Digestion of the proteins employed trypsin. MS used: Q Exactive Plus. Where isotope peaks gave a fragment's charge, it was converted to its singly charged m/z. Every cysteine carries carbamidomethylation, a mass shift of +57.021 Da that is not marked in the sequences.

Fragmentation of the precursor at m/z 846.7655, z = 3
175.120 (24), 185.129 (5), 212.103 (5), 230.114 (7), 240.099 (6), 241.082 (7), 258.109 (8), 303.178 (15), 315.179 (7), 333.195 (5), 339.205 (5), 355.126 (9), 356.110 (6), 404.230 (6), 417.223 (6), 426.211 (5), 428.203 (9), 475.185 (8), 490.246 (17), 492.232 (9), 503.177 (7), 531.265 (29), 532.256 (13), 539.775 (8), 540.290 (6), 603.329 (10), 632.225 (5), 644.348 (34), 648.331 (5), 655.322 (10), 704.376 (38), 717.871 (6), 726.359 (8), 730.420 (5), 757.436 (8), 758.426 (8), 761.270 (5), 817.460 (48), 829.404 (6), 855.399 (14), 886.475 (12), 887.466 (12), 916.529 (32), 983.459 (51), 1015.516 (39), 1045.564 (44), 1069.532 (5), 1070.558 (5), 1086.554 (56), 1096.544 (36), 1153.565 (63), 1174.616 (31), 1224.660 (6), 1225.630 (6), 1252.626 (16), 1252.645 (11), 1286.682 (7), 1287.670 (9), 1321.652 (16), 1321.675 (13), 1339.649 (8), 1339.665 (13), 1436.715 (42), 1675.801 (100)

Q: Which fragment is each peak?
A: 175.120 [y1] | 185.129 [int LA] | 230.114 [int EQ-CO] | 240.099 [int EQ-H2O] | 258.109 [int EQ] | 303.178 [y3] | 315.179 [b3] | 417.223 [y4] | 428.203 [b8(2+)] | 492.232 [b9(2+)] | 531.265 [y5] | 539.775 [b10-H2O(2+)] | 540.290 [b5] | 644.348 [y6] | 655.322 [b6] | 717.871 [b14-H2O(2+)] | 726.359 [b7] | 757.436 [y7] | 855.399 [b8] | 886.475 [y8] | 983.459 [b9] | 1015.516 [y9] | 1069.532 [y10-NH3] | 1086.554 [y10] | 1096.544 [b10] | 1153.565 [b11] | 1252.626 [b12] | 1286.682 [y12] | 1321.652 [b13-H2O] | 1339.665 [b13]

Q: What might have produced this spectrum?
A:
  RGTPQDAEQLGVSLAEELLNNGAR: very strong, 99%

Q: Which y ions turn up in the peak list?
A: y1, y3, y4, y5, y6, y7, y8, y9, y10 and y12.

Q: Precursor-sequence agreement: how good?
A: Error -3.4 ppm vs. calculated m/z 846.7684.

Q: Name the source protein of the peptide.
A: Porphobilinogen deaminase (hemC, A0A7H8UAH8), residues 277 to 300.